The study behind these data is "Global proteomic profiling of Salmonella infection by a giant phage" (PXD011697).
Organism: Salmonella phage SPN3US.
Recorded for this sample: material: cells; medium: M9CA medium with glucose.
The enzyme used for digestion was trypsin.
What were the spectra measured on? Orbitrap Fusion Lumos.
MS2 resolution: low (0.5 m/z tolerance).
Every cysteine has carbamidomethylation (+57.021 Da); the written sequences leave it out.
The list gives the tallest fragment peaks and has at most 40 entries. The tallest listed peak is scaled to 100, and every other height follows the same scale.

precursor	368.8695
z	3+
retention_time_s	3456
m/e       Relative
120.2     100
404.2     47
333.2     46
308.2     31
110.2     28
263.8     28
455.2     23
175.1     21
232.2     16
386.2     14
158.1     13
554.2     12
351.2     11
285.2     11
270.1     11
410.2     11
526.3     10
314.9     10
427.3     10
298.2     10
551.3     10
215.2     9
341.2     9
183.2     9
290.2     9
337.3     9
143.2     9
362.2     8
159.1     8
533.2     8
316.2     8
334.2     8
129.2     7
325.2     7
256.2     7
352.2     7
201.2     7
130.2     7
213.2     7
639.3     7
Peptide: GIHFVFATGR
Conf.: 99%
Other contenders: none close
PTMs: none
Chemical formula: C52H77N15O12
Calculated mass: 1103.5876 Da
Error: -0.9 ppm
Bonds covered: 7 of 9
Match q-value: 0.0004
Precursor neutral mass: 1103.587 Da
Stretches of unproven order: G1-H3
Labelled peaks:
110.2: H immonium
120.2: F immonium
143.2: a2
158.1: y1-NH3
175.1: y1
215.2: y2-NH3
232.2: y2
290.2: b3-H2O
308.2: b3
316.2: y3-NH3
333.2: y3
351.2: b6++
386.2: y4-H2O
404.2: y4
427.3: a4
455.2: b4
533.2: y5-H2O
551.3: y5
554.2: b5